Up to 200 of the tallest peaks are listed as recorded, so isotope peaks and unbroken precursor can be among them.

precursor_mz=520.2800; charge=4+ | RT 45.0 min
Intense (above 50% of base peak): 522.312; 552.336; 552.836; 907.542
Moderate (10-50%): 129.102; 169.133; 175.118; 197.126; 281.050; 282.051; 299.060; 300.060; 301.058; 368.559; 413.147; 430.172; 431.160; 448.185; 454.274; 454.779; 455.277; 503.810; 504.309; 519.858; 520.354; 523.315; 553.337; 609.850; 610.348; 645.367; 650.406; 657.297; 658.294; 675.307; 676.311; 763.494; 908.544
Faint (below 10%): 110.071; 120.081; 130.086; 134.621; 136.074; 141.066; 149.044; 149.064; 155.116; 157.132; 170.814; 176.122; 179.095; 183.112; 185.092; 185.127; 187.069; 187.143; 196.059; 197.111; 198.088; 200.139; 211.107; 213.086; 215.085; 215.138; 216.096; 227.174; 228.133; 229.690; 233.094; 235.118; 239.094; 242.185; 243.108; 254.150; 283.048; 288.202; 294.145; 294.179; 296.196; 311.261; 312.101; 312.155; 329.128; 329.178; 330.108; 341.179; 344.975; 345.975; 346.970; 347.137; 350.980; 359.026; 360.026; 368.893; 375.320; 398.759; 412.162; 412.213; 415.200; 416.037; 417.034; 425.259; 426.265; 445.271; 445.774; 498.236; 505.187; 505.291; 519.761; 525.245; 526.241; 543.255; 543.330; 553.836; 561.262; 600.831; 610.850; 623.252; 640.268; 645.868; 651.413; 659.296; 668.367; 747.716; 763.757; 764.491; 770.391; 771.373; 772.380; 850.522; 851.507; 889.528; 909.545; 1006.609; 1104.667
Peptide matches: {"QSMTLNLADPVGSLKPHLR via the M+1 peak": 0.65, "QSMTLN[+0.9840]LADPVGSLKPHLR": 0.20}
The 1 Da shift has two readings: isotope or deamidation.
Neutral mass: 2077.091 Da (M+1 peak)
Ions assigned for the first candidate: 110.071 (Imm-H) | 157.132 (int LA-CO) | 169.133 (int PV-CO) | 175.118 (y1+) | 176.122 (y1+ 13C) | 185.092 (int DP-CO) | 185.127 (int LA) | 187.069 (int AD) | 187.143 (int TL-CO) | 197.126 (int PV) | 198.088 (b2-H2O+) | 200.139 (int LN-CO) | 213.086 (int DP) | 215.085 (int MT-H2O) | 215.138 (int TL) | 216.096 (b2+) | 228.133 (int LN) | 233.094 (int MT) | 235.118 (int PH) | 242.185 (int LK) | 254.150 (int PVG) | 288.202 (y2+) | 312.155 (int DPV) | 329.128 (b3-H2O+) | 329.178 (int TLN) | 330.108 (b3-NH3+) | 341.179 (int PVGS) | 347.137 (b3+) | 368.559 (y10+++) | 368.893 (y10+++ 13C) | 425.259 (y3+) | 430.172 (b4-H2O+) | 431.160 (b4-NH3+) | 445.271 (y8-H2O++) | 445.774 (y8-H2O++ 13C) | 448.185 (b4+) | 454.274 (y8++) | 454.779 (y8++ 13C) | 455.277 (y8++ 13C2) | 503.810 (y9++) | 504.309 (y9++ 13C) | 505.291 (y4-NH3+) | 522.312 (y4+) | 523.315 (y4+ 13C) | 543.255 (b5-H2O+) | 543.330 (y10-H2O++) | 552.336 (y10++) | 552.836 (y10++ 13C) | 553.337 (y10++ 13C2) | 553.836 (y10++ 13C3) | 561.262 (b5+) | 609.850 (y11++) | 610.348 (y11++ 13C) | 610.850 (y11++ 13C2) | 645.367 (y12++) | 645.868 (y12++ 13C) | 650.406 (y5+) | 651.413 (y5+ 13C) | 657.297 (b6-H2O+) | 658.294 (b6-H2O+ 13C) | 659.296 (b6-H2O+ 13C2) | 675.307 (b6+) | 676.311 (b6+ 13C) | 763.494 (y6+) | 764.491 (y6+ 13C) | 770.391 (b7-H2O+) | 771.373 (b7-NH3+) | 772.380 (b7-NH3+ 13C) | 850.522 (y7+) | 889.528 (y8-H2O+) | 907.542 (y8+) | 908.544 (y8+ 13C) | 909.545 (y8+ 13C2) | 1006.609 (y9+)

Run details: The sample material stems from Homo sapiens. Digest: trypsin. Fragmentation type: HCD.